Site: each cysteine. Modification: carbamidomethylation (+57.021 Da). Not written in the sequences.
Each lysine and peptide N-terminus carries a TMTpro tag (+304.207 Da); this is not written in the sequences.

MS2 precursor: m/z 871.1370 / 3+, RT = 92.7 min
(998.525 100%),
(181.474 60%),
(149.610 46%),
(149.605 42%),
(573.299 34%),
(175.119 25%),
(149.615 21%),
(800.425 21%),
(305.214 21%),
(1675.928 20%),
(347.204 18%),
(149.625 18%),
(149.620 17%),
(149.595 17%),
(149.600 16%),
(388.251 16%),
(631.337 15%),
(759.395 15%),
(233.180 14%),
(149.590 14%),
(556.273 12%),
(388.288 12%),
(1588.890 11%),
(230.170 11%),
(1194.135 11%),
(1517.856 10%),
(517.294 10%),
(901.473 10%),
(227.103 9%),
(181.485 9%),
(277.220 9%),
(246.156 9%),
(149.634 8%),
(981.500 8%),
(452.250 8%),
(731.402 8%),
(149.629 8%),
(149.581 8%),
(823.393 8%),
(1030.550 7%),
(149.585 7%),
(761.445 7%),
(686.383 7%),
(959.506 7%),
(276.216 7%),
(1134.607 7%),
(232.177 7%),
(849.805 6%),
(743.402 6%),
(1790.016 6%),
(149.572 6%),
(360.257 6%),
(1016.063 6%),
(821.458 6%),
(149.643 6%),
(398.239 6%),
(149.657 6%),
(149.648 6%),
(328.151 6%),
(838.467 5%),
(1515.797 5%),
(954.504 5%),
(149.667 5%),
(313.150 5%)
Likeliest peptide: M(ox)ENQLSASKPTGGLPETAR (0.99)
Modifications: oxidation on M1 | Chemical formula: C98[13C]14H189N27[15N]4O37S | Calculated mass: 2610.3932 Da | Precursor mass error: -1.6 ppm | Share of listed intensity explained: 47% | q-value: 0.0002 | Taxon: Mus musculus | Stretches of unproven order: N3-Q4, S8-K9, P15-E16
Peak labels: 175.119 (y1), 246.156 (y2), 347.204 (y3), 573.299 (y5), 686.383 (y6), 743.402 (y7), 800.425 (y8), 901.473 (y9), 998.525 (y10), 1517.856 (y12), 1588.890 (y13), 1675.928 (y14), 838.467 (y14²⁺), 1016.063 (y17²⁺), 452.250 (b1), 823.393 (b4), 556.273 (y5-NH3), 981.500 (y10-NH3), 517.294 (b2-CH4SO), 631.337 (b3-CH4SO), 759.395 (b4-CH4SO), 959.506 (b6-CH4SO), 1030.550 (b7-CH4SO), 954.504 (b13-H2O²⁺), 849.805 (prec-CH4SO³⁺), 313.150 (internal PTGG), 328.151 (internal PET), 305.214 (whole tag)

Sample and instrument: The study covers Homo sapiens and Mus musculus. Recorded for this sample: run type: fraction series; material: hippocampus; tmt channels: wild type and Crbn knockout mice (4 each); fraction: 10. Digestion: trypsin. The instrument in this experiment was Orbitrap Eclipse; ions were fragmented by HCD.